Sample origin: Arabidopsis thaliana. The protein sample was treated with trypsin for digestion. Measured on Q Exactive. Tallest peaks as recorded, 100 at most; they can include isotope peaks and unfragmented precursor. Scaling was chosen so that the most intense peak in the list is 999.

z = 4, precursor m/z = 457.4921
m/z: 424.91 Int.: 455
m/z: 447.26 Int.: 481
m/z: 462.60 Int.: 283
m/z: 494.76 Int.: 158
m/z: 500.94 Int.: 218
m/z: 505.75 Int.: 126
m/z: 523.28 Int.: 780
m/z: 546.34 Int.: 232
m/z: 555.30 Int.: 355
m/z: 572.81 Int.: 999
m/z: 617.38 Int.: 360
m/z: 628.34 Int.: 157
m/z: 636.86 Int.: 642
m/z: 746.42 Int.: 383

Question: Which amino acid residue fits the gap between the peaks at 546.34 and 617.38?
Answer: A difference of 71.04 is observed; it matches alanine (A), residue mass 71.04.

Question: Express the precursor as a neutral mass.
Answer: A neutral mass of 1825.939 Da follows from (m/z − 1.00728) × 4.

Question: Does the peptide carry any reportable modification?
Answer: No, there is none to report.

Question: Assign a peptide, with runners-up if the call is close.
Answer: YYDIKVGNGAEAVKGSR [0.99]

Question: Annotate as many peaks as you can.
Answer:
ion	m/z
y(4)	447.26
y(5)	546.34
y(6)	617.38
y(7)	746.42
y(10)++	494.76
y(11)++	523.28
y(12)++	572.81
y(13)++	636.86
y(13)+++	424.91
y(14)+++	462.60
y(15)+++	500.94
y(16)+++	555.30
b(9)++	505.75
y(13)-NH3++	628.34